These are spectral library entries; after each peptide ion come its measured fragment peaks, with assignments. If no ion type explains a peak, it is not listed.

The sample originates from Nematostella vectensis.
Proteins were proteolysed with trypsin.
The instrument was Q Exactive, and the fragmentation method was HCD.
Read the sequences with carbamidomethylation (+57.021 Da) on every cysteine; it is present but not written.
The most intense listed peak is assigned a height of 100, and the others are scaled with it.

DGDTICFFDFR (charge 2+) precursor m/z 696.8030
120.081 : 49 Imm-F; 133.044 : 7 Imm-C(cam); 145.061 : 7 a2; 173.057 : 20 b2; 175.120 : 18 y1; 187.145 : 19 int TI-CO; 197.129 : 4 int TI-H2O; 199.072 : 3 int DT-H2O;
215.139 : 12 int TI; 217.082 : 12 int DT; 256.094 : 4 int GDT-H2O; 274.103 : 3 int GDT; 288.083 : 23 b3; 322.189 : 76 y2; 371.121 : 50 b4-H2O; 389.130 : 42 b4;
437.214 : 15 y3; 484.202 : 9 b5-H2O; 584.284 : 14 y4; 731.352 : 31 y5; 874.352 : 8 y6-NH3; 891.384 : 100 y6; 1004.467 : 24 y7
Probability correct: 99%

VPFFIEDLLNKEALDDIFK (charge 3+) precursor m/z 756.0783
157.134 : 12 int AL-CO; 169.134 : 48 a2; 185.129 : 12 int AL; 197.129 : 59 b2; 199.182 : 5 int LL-CO; 217.134 : 100 int PF-CO; 227.176 : 7 int LL; 228.135 : 15 int LN;
229.120 : 7 int DL; 233.166 : 6 int FI-CO; 243.146 : 8 int NK; 245.130 : 76 int PF; 261.160 : 8 int FI; 267.150 : 19 int FF-CO; 294.182 : 62 y2; 295.145 : 15 int FF;
342.204 : 5 int DLL; 344.199 : 14 b3; 358.162 : 14 int IED; 392.196 : 43 int PFF; 407.266 : 26 y3; 463.275 : 5 a4; 471.248 : 6 int IEDL; 491.263 : 12 b4;
522.295 : 20 y4; 637.321 : 20 y5; 709.898 : 5 y12^2+; 723.054 : 25 y18^3+; 723.386 : 44 b12^2+; 749.348 : 8 int PFFIED; 750.403 : 19 y6; 767.414 : 15 y13^2+;
821.446 : 37 y7; 831.936 : 16 y14^2+; 848.414 : 6 b7; 888.483 : 32 y15^2+; 950.487 : 34 y8; 953.505 : 7 y16-NH3^2+; 961.510 : 9 b8; 962.017 : 47 y16^2+;
1027.043 : 5 y17-NH3^2+; 1035.558 : 36 y17^2+; 1078.586 : 13 y9; 1084.080 : 12 y18^2+; 1084.575 : 21 y18^2+ 13C; 1192.624 : 24 y10; 1305.708 : 6 y11; 1516.791 : 5 b13
Probability correct: 99%

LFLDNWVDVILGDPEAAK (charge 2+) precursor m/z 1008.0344
159.091 : 22 Imm-W; 233.166 : 15 a2; 261.160 : 29 b2; 515.286 : 100 y5; 529.245 : 17 int LDNW; 687.336 : 69 y7; 800.415 : 56 y8; 913.503 : 22 y9;
951.476 : 15 y17^2+; 1127.599 : 50 y11; 1226.661 : 56 y12; 1412.749 : 18 y13
Probability correct: 99%